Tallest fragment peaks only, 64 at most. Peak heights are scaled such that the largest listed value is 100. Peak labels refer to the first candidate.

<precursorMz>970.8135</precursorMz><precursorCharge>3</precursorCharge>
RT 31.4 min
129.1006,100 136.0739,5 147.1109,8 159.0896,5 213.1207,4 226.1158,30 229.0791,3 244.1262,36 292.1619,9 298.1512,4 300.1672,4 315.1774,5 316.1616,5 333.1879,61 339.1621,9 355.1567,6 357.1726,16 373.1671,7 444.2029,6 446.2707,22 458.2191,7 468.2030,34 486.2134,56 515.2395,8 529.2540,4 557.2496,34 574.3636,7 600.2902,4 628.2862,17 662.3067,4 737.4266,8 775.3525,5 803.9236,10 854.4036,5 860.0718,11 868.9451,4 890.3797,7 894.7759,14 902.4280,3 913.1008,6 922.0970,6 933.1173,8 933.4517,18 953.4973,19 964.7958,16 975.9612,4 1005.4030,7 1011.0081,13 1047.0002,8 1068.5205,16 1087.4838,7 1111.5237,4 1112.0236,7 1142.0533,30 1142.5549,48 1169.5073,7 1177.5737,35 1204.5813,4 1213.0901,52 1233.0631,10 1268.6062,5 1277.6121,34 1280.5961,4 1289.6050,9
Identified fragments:
147.1109: y1
333.1879: y2
446.2707: y3
574.3636: y4
737.4266: y5
803.9236: y12 2+
953.4973: y15 2+
1011.0081: y16 2+
1068.5205: y17 2+
1142.0533: y18 2+
1177.5737: y19 2+
1213.0901: y20 2+
1277.6121: y21 2+
894.7759: y22 3+
933.1173: y23 3+
229.0791: b2
357.1726: b3
486.2134: b4
557.2496: b5
628.2862: b6
775.3525: b7
890.3797: b8
1005.4030: b9
1087.4838: b19 2+
1233.0631: b21 2+
1289.6050: b22 2+
129.1006: y1-H2O
315.1774: y2-H2O
316.1616: y2-NH3
1204.5813: y20-NH3 2+
1268.6062: y21-H2O 2+
339.1621: b3-H2O
468.2030: b4-H2O
1280.5961: b22-H2O 2+
458.2191: a4
529.2540: a5
600.2902: a6
964.7958: precursor-H2O 3+
244.1262: int(DK)
292.1619: int(YK)
300.1672: int(IW)
355.1567: int(DKE-H2O)
373.1671: int(DKE)
444.2029: int(DKEA)
136.0739: Y immonium
159.0896: W immonium
933.4517: y23 3+ isotope
1142.5549: y18 2+ isotope
Possible peptides: {"[+42.0106]-ADKEAAFDDAVEERVINEEYKIWK": "secure, 99%"}
Chemical formula: C130H196N32O44 | Explained intensity: 88% | Protein match: Histone-binding protein RBBP4 (RBBP4, Q09028) | Organism: Homo sapiens | Measured neutral mass: 2909.419 Da | Order not fixed by the main ion series: A10-E12, E13-E19

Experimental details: Organism: Homo sapiens. The protease here was trypsin. Fragmentation mode: HCD.